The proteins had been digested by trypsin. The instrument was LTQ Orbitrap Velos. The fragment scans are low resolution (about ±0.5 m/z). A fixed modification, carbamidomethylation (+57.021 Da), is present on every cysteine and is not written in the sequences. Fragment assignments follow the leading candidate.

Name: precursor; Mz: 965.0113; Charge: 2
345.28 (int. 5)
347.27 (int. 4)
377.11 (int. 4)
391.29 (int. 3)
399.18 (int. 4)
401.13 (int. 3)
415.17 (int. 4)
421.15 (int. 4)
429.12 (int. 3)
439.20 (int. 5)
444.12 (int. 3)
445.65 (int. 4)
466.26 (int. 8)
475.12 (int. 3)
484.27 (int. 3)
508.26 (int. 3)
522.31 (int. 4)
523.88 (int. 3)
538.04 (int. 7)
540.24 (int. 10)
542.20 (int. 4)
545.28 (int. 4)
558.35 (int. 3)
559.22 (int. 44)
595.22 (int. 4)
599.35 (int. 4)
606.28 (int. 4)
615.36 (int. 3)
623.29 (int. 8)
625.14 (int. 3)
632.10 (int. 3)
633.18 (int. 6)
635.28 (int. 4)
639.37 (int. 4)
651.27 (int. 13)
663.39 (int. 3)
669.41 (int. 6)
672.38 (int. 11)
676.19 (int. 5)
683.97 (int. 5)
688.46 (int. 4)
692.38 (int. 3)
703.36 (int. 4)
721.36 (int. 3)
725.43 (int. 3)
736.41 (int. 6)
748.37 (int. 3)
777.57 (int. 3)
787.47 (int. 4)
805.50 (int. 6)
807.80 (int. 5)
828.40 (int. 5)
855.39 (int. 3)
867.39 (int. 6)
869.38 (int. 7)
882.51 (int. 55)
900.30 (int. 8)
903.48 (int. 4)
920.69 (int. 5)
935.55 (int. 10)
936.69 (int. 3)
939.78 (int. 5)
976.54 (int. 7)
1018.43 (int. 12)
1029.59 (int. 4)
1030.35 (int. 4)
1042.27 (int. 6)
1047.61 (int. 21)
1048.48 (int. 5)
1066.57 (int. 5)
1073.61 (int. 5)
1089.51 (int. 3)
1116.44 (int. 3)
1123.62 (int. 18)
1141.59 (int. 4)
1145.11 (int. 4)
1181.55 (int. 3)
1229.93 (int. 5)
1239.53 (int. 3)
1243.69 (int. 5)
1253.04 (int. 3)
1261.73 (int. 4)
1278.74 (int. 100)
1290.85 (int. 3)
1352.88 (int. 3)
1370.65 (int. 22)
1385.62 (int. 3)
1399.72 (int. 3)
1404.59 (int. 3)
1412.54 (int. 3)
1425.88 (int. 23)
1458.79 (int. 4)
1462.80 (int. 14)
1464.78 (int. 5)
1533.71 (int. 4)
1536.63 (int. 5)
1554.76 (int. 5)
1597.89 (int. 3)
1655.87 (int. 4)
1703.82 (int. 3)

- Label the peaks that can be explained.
  347.27 [y3]; 559.22 [y5]; 672.38 [y6]; 882.51 [y8]; 1066.57 [y10]; 1278.74 [y12]; 1425.88 [y13]; 1655.87 [y15]; 651.27 [b5]; 748.37 [b6]; 976.54 [b8]; 1047.61 [b9]; 1370.65 [b12]; 935.55 [y9-H2O]; 1261.73 [y12-NH3]; 633.18 [b5-H2O]; 1239.53 [b11-H2O]; 623.29 [a5]; 936.69 [y9-H2O isotope]; 1048.48 [b9 isotope]

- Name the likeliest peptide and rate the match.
  LCTEFPDIAPILPDSIK
Probability correct: 0.99

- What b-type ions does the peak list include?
  b5, b6, b8, b9 and b12.

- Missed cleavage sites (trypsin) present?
  No, none.

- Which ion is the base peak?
  That peak, m/z 1278.74, is y12: the last 12 residues (PDIAPILPDSIK), charge 1+.